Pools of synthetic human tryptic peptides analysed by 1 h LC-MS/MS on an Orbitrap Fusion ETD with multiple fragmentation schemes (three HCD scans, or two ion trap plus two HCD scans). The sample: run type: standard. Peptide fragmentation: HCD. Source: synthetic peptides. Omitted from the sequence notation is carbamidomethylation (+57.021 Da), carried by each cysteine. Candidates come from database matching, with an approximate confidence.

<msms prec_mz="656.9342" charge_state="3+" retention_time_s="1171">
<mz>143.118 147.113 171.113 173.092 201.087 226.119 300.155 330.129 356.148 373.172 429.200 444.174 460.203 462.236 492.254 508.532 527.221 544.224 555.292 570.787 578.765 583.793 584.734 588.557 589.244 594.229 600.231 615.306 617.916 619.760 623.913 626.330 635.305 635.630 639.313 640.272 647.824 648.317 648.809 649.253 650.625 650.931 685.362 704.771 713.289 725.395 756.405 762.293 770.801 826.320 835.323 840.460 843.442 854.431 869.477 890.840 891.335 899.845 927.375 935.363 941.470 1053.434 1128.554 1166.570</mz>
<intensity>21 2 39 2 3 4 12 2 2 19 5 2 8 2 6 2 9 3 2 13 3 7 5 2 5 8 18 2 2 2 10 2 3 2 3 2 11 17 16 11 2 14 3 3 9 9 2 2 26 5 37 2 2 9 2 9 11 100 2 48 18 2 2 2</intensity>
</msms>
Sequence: VAEEDQEDSGHDTMSYR
Match probability: 0.99
Modified residues: none
Theoretical neutral mass: 1967.7803 Da
Explained intensity: 67%
Measured neutral mass: 1967.781 Da
Peak labels: 1053.434 = y9, 527.221 = y9^2+, 584.734 = y10^2+, 649.253 = y11^2+, 713.289 = y12^2+, 770.801 = y13^2+, 835.323 = y14^2+, 899.845 = y15^2+, 600.231 = y15^3+, 935.363 = y16^2+, 623.913 = y16^3+, 171.113 = b2, 300.155 = b3, 429.200 = b4, 544.224 = b5, 640.272 = y5-NH3, 704.771 = y12-NH3^2+, 762.293 = y13-NH3^2+, 826.320 = y14-H2O^2+, 890.840 = y15-H2O^2+, 891.335 = y15-NH3^2+, 143.118 = a2, 650.931 = prec-H2O^3+, 173.092 = internal AE-CO, 201.087 = internal AE, 330.129 = internal AEE